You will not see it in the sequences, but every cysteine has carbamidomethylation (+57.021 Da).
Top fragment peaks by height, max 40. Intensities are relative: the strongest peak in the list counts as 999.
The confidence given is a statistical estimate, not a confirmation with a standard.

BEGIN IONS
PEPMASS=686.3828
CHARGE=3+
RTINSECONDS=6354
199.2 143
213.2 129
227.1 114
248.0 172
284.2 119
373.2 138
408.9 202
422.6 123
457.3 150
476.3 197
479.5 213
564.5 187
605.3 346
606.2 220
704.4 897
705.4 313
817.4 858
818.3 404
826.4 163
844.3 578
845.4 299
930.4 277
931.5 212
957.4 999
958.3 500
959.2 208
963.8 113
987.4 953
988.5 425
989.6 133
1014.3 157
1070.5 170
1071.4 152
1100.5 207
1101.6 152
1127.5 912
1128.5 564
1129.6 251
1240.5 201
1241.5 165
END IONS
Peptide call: MEENRLALIGIIVEDLTK
Match confidence: very strong, 99%
Modified residues: none | Chemical formula: C90H157N23O29S | Precursor mass error: +1.3 ppm | Bond coverage: 10 of 17 | Species: Filifactor alocis | Measured neutral mass: 2056.127 Da | Order not fixed by the main ion series: E2-A7, D15-L16, T17-K18
Peak labels: 248.0 [y2], 422.6 [b7++], 476.3 [y4], 479.5 [b8++], 564.5 [b10++], 605.3 [y5], 704.4 [y6], 705.4 [y6 iso1], 817.4 [y7], 818.3 [y7 iso1], 844.3 [b7], 845.4 [b7 iso1], 930.4 [y8], 931.5 [y8 iso1], 957.4 [b8], 958.3 [b8 iso1], 963.8 [y17++], 987.4 [y9], 988.5 [y9 iso1], 1070.5 [b9], 1100.5 [y10], 1101.6 [y10 iso1], 1127.5 [b10], 1128.5 [b10 iso1], 1240.5 [b11], 1241.5 [b11 iso1]

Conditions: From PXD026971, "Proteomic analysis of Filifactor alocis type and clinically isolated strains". Species of origin: Filifactor alocis. Experimental condition: material: cells; medium: fastidious anaerobe agar; time: 3 days; extract: tryptic digest (PreOmics iST). Protein digestion was performed with trypsin. MS/MS on Orbitrap Fusion, fragmentation by HCD. Fragment masses are of low resolution, good to about 0.5 m/z.